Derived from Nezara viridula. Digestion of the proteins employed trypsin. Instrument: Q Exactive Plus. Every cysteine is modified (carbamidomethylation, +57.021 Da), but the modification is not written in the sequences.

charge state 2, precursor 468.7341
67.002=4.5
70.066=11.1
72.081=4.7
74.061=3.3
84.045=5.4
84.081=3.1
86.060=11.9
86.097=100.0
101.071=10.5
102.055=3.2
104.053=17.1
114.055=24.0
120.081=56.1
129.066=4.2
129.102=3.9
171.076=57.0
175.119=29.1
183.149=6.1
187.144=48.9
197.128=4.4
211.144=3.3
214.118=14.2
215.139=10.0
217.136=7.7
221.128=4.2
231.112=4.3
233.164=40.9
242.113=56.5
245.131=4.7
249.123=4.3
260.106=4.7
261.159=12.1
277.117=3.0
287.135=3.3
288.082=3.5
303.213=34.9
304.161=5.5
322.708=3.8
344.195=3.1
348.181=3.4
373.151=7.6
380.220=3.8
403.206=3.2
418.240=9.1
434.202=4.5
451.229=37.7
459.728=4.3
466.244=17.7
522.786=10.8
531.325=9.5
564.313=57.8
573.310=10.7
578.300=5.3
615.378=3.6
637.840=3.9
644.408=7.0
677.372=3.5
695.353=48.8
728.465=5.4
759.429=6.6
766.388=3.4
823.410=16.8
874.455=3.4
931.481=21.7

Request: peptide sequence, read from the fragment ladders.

The precursor, m/z 468.7341 with charge state 2+, has neutral mass 935.454 Da.

y ladder from the C-terminus, baseline water + proton = 19.018:
y1 175.119: +156.101 = R
y2 304.161: +129.042 = E
y3 451.229: +147.068 = F
y4 564.313: +113.084 = L/I
y5 695.353: +131.040 = M
y6 766.388: +71.035 = A
y7 823.410: +57.022 = G
Delta (MH+ - last y): 113.05 = A with the terminal +42.01

Stepping through the b ions from the N-terminus, beginning from a proton (1.007):
b1 114.055: +113.048 = A with the terminal +42.01
b2 171.076: +57.021 = G
b3 242.113: +71.037 = A
b4 373.151: +131.038 = M

The matching sequence is (ac)-AGAMLFER, which has a calculated mass of 935.453 Da. Caveat: nothing in these steps tells L from I.

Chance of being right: 99%
Peaks accounted for:
- 86.097: Imm-L/I
- 564.313: y4
- 171.076: b2
- 242.113: b3
- 120.081: Imm-F
- 695.353: y5
- 233.164: LF-CO internal
- 451.229: y3
- 175.119: y1
- 114.055: b1
- 104.053: Imm-M
- 823.410: y7
- 214.118: a3
- 261.159: LF internal
- 86.060: a1
- 101.071: GA-CO internal
- 217.136: ML-CO internal
- 373.151: b4
- 304.161: y2
- 84.045: Imm-E-H2O
- 245.131: ML internal
- 260.106: GAM internal
- 434.202: y3-NH3
- 459.728: parent-H2O(2+)
- 249.123: FE-CO internal
- 129.066: GA internal
- 348.181: y5(2+)
- 766.388: y6
- 287.135: y2-NH3
- 102.055: Imm-E
- 403.206: y7-H2O(2+)
- 277.117: FE internal